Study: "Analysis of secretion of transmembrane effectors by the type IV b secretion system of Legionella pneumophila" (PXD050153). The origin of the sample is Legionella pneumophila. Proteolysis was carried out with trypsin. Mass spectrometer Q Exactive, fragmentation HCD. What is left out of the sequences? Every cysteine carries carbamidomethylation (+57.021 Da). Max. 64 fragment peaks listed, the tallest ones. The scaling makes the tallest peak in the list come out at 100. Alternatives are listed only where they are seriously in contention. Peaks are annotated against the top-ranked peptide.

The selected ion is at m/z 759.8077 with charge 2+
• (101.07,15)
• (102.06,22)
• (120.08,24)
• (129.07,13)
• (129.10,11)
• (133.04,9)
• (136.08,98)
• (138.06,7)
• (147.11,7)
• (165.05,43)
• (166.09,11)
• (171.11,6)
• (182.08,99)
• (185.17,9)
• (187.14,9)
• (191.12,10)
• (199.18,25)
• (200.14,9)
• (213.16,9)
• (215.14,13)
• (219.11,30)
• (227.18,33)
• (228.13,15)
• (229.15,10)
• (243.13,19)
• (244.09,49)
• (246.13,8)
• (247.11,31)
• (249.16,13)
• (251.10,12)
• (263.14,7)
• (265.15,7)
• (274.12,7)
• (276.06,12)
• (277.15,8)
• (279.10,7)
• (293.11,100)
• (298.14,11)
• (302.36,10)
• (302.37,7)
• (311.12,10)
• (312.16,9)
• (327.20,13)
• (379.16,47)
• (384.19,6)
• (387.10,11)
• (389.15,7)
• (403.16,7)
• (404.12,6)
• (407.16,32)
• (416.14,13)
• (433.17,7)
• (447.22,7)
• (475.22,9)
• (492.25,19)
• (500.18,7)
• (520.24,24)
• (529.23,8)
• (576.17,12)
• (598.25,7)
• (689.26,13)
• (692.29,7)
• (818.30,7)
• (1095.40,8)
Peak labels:
m/z 182.08: y1 +Y
m/z 311.12: y2 +E
m/z 129.07: b2 +GA
m/z 244.09: b3 +D
m/z 407.16: b4 +Y
m/z 520.24: b5 +I
m/z 692.29: b7 +GD
m/z 1095.40: b10 +QDC
m/z 293.11: y2-H2O
m/z 389.15: b4-H2O
m/z 101.07: a2
m/z 379.16: a4
m/z 492.25: a5
m/z 171.11: internal-IG
m/z 215.14: internal-IE-CO
m/z 243.13: internal-IE
m/z 246.13: internal-CI-CO
m/z 249.16: internal-YI-CO
m/z 251.10: internal-DY-CO
m/z 274.12: internal-CI
m/z 276.06: internal-DC
m/z 277.15: internal-YI
m/z 279.10: internal-DY
m/z 403.16: internal-CIE
m/z 404.12: internal-QDC
m/z 416.14: internal-GDQD
m/z 102.06: immonium E
m/z 133.04: immonium C(cam)
m/z 136.08: immonium Y
Top candidate: GADYIGDQDCIEY [0.99]
Chemical formula: C64H91N15O26S | Theoretical neutral mass: 1517.5980 Da | Error: +1.8 ppm | Protein match: Succinate dehydrogenase flavoprotein subunit (sdhA, A0AAN5KTJ4) | Protein's organism: Legionella pneumophila